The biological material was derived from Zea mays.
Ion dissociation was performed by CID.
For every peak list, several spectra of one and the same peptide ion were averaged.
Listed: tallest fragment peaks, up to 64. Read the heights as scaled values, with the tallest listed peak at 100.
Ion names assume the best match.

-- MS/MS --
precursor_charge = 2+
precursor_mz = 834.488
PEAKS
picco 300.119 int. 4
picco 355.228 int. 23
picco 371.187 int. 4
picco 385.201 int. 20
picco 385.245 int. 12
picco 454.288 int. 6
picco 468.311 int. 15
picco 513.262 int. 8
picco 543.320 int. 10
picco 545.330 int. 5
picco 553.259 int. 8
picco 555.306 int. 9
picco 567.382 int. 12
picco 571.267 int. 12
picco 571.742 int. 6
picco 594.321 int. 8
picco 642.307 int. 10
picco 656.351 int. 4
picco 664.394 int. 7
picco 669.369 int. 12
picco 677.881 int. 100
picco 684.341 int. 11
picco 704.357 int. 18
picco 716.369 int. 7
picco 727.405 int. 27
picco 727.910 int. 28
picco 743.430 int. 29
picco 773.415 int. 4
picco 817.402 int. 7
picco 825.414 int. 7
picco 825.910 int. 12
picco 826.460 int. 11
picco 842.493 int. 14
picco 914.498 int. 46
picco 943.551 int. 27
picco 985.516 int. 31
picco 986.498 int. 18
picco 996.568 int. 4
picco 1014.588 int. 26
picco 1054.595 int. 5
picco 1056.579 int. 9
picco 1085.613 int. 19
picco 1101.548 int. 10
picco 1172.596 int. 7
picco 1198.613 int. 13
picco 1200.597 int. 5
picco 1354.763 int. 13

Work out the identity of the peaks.
y3	385.245
y5	543.320
y7	743.430
y8	842.493
y9	943.551
y10	1014.588
y11	1085.613
y14	1354.763
y14^2	677.881
y15^2	727.405
b9	826.460
y10-H2O	996.568
y14-NH3^2	669.369
internal PATAAT	513.262
y15^2 isotope	727.910

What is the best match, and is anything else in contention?
1. LTVPATAATVLSSAIPR | 99%

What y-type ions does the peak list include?
y3, y5, y7, y8, y9, y10, y11, y14 and y15.

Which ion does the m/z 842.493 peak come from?
Ion y8 is the peak at m/z 842.493: the last 8 residues (VLSSAIPR), charge 1+.

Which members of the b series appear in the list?
b9.

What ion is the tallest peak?
The signal at m/z 677.881 is annotated y14^2: the last 14 residues (PATAATVLSSAIPR), charge 2+.